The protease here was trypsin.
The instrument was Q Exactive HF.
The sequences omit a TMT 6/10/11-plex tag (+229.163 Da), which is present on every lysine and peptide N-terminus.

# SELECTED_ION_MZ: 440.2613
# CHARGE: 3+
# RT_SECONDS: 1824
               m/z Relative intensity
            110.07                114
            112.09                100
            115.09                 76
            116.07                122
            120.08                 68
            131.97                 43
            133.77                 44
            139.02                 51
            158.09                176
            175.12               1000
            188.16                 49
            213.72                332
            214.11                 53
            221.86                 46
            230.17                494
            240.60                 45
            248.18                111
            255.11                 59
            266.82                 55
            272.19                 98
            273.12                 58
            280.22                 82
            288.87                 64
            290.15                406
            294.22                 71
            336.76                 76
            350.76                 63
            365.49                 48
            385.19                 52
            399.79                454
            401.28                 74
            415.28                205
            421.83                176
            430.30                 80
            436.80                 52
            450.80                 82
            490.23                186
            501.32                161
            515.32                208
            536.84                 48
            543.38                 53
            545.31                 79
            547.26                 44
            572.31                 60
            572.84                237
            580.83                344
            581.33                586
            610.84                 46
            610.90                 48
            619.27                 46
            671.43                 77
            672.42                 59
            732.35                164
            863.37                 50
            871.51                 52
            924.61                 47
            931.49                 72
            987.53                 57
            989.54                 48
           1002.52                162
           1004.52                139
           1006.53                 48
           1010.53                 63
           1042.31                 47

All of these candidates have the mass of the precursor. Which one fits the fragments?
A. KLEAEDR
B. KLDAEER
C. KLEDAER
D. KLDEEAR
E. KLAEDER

Option: A; peptide: KLEAEDR.

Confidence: high
Interpreted peaks: 112.09 (imm(R-NH3)), 158.09 (y1-NH3), 175.12 (y1), 230.17 (whole tag), 273.12 (y2-NH3), 290.15 (y2), 294.22 (b1²⁺), 350.76 (b2²⁺), 415.28 (b3²⁺), 450.80 (b4²⁺), 490.23 (y4), 515.32 (b5²⁺), 572.84 (b6²⁺), 619.27 (y5), 732.35 (y6)